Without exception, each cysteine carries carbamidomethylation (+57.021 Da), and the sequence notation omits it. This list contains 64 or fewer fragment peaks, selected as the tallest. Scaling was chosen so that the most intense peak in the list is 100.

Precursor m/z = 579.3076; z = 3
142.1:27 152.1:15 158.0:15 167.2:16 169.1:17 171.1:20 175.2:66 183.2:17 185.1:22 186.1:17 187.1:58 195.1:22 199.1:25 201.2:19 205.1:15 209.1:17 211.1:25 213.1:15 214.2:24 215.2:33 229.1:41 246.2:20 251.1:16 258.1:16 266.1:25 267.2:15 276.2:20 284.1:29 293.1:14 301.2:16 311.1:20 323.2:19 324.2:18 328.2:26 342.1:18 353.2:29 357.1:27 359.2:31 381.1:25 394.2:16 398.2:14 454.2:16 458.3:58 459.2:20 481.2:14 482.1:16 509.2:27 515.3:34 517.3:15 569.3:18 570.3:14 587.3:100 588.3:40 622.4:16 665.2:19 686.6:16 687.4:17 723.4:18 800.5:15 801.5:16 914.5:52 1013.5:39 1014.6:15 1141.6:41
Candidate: LTDAGHQVNNVEVIAR
How sure: 99%
Lower-ranked matches: none close
Modifications: none
Monoisotopic mass: 1734.9013 Da
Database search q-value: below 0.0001
Organism: Escherichia coli
Measured neutral mass: 1734.901 Da
Order not fixed by the main ion series: L1-T2, D3-H6, N10-V11, E12-V13
Identified fragments: y1 at 175.2; y2 at 246.2; y3 at 359.2; y5 at 587.3; y7 at 800.5; y8 at 914.5; y9 at 1013.5; y10 at 1141.6; b2 at 215.2; b7 at 723.4; y2-NH3 at 229.1; a2 at 187.1; y4 or b5 at 458.3; y5+i at 588.3; y9+i at 1014.6

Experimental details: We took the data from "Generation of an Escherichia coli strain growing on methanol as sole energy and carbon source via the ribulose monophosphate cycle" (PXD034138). Organism of origin: Escherichia coli. Proteolysis was carried out with trypsin. Instrument for these spectra: Orbitrap Fusion Lumos. Fragments were measured at unit resolution, so match them within 0.5 m/z.